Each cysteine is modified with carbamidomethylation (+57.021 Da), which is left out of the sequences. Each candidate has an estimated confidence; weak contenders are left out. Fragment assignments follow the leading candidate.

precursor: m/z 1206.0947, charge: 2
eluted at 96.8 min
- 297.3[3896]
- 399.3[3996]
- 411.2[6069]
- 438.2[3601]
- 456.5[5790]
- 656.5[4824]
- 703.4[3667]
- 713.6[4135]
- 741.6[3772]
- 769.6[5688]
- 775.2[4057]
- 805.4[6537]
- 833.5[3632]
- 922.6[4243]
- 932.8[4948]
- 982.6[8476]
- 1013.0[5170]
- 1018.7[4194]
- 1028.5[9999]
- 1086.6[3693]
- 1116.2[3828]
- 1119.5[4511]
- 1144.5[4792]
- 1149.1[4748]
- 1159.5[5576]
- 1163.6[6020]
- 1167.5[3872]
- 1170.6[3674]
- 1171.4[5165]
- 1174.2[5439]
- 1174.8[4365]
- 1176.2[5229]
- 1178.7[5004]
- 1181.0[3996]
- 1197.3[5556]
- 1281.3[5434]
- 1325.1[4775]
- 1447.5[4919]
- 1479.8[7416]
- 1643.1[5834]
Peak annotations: 1178.7 = y10, 1479.8 = y13 +PGF, 1643.1 = y14 +Y, 656.5 = b7, 769.6 = b8 +I, 1086.6 = b11 +YPG, 1197.3 = precursor-H2O 2+
What it could be: {"AEGLGVEIYPGFPASEVLYDER": "90%"}
Mass error: +2.3 ppm
Explained intensity: 19%
Residues whose order the peaks leave open: A1-E7, P10-G11, P13-R22

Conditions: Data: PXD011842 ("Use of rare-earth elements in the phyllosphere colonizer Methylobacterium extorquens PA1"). Sample from Methylorubrum extorquens PA1. Digested with trypsin. Instrument: Orbitrap Fusion, HCD. Fragment tolerance: 0.5 m/z.